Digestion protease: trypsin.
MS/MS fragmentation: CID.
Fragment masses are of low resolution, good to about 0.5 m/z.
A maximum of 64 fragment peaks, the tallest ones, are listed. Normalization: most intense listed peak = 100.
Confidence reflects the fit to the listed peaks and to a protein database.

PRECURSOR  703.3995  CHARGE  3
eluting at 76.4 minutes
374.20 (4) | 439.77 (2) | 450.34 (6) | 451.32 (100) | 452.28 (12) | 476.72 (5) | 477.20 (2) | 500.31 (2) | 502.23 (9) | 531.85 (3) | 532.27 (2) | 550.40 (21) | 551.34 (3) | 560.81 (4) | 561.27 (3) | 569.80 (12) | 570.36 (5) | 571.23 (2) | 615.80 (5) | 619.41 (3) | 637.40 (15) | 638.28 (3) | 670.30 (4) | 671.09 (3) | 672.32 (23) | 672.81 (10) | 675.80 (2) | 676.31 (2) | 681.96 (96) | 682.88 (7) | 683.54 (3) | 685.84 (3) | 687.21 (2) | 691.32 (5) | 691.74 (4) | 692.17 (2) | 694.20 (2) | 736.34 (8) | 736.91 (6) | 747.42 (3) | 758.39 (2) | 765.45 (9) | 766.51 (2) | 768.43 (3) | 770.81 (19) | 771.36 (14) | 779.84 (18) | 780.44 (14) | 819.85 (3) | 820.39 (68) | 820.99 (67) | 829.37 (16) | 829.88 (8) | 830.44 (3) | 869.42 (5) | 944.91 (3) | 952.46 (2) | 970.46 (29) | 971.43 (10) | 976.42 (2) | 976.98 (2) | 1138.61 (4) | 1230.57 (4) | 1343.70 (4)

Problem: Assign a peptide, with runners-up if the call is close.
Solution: [TMTpro]-YNVSTTPYLQSVK[TMTpro] 0.99

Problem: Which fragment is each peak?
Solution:
451.32: y1
550.40: y2
637.40: y3
765.45: y4
439.77: y5++
1138.61: y7
569.80: y7++
820.99: y12++
768.43: b4
869.42: b5
970.46: b6
1230.57: b8
615.80: b8++
1343.70: b9
672.32: b9++
736.34: b10++
779.84: b11++
829.37: b12++
619.41: y3-H2O
747.42: y4-H2O
952.46: b6-H2O
476.72: b6-H2O++
770.81: b11-H2O++
820.39: b12-H2O++
452.28: y1 M+1
551.34: y2 M+1
638.28: y3 M+1
766.51: y4 M+1
971.43: b6 M+1